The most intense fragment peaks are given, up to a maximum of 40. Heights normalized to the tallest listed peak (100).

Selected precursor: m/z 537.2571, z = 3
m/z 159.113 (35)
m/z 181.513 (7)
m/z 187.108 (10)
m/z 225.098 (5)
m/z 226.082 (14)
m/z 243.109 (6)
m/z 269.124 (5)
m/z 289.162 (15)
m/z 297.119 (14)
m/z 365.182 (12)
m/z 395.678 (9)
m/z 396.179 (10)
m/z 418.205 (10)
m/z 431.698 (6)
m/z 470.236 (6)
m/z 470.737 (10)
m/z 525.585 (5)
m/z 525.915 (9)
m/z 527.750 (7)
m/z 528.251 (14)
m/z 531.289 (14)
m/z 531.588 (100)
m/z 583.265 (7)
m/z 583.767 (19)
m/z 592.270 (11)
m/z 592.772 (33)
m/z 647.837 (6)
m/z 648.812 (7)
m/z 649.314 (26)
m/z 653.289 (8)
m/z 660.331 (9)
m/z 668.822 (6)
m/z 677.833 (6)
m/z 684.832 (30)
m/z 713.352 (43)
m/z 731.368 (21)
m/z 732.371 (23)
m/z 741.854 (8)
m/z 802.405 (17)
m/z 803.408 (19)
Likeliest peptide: QNALEDHAAELENR
Certainty: almost certain
Close rivals: none close
Formula: C65H104N22O26
Theoretical neutral mass: 1608.7492 Da
Precursor error: +0.2 ppm
Bonds covered: 11 of 13
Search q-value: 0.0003
Protein: Uncharacterized protein (CHLRE_06g272350v5, A0A2K3DNE6)
Organism: Chlamydomonas reinhardtii
Order taken from the database: Q1-N2, N13-R14
Explained peaks: 289.16 = y2 +NR, 418.21 = y3 +E, 531.29 = y4 +L, 660.33 = y5 +E, 731.37 = y6 +A, 802.41 = y7 +A, 470.24 = y8++ +H, 527.75 = y9++ +D, 592.27 = y10++ +E, 648.81 = y11++ +L, 243.11 = b2 +QN, 713.35 = y6-H2O, 583.27 = y10-H2O++, 225.10 = b2-H2O, 226.08 = b2-NH3, 297.12 = b3-NH3, 653.29 = b6-H2O, 395.68 = b7-H2O++

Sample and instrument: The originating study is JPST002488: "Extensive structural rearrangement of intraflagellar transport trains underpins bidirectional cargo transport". This one is from Chlamydomonas reinhardtii. Experimental condition: strain: CC-4422 (dhc1b-3, mt+); genotype: dhc1b-3 temperature-sensitive dynein-2 heavy chain mutant; material: cilia; treatment: 34 °C for 10 hours, in situ DSSO cross-linking; medium: Tris-acetate-phosphate (TAP); extract: DSSO cross-linked peptides, size exclusion chromatography fraction; fraction: SEC B12. The proteins were cleaved with trypsin. Instrument | Orbitrap Eclipse.